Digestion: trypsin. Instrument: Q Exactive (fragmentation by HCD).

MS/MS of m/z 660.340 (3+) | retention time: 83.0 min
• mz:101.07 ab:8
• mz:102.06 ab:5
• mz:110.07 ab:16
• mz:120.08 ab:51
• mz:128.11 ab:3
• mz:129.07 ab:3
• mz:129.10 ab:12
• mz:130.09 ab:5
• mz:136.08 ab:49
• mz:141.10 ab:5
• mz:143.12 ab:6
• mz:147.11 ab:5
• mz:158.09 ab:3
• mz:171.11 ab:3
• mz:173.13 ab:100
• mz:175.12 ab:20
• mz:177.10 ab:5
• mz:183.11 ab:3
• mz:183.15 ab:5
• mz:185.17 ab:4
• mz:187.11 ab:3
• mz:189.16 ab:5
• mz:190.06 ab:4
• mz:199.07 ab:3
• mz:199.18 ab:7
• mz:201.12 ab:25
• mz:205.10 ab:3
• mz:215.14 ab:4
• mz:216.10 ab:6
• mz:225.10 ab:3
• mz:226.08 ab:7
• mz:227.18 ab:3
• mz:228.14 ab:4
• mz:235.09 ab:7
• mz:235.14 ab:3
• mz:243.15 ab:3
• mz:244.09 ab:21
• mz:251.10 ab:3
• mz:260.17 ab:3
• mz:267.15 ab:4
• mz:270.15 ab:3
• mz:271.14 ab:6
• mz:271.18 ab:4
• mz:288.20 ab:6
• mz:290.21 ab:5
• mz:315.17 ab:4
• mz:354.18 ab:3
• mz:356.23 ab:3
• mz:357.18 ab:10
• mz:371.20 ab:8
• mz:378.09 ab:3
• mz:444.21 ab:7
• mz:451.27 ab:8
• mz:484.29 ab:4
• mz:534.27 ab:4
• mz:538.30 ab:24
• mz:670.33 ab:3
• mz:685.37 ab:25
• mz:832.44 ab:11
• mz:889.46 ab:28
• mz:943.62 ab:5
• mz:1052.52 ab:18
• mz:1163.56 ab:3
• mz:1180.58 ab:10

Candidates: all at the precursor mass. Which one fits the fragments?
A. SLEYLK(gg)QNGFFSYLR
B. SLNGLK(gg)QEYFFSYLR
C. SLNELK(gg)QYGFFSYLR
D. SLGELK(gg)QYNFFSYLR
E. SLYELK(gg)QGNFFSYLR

C; SLNELK(gg)QYGFFSYLR.

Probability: 0.99
Matched peaks: 101.07 [imm. Q], 102.06 [imm. E], 120.08 [imm. F], 136.08 [imm. Y], 158.09 [y1-NH3], 173.13 [a2], 175.12 [y1], 177.10 [GF-CO internal], 183.11 [b2-H2O], 201.12 [b2], 205.10 [GF internal], 216.10 [NE-CO internal], 226.08 [NE-H2O internal], 228.14 [LN internal], 244.09 [NE internal], 251.10 [SY internal], 271.18 [y2-NH3], 288.20 [y2], 315.17 [b3], 356.23 [LK(gg) internal], 357.18 [LNE internal], 371.20 [K(gg)Q internal], 444.21 [b4], 451.27 [y3], 484.29 [LK(gg)Q internal], 534.27 [K(gg)QY internal], 538.30 [y4], 685.37 [y5], 832.44 [y6], 889.46 [y7], 1052.52 [y8], 1163.56 [y9-NH3], 1180.58 [y9]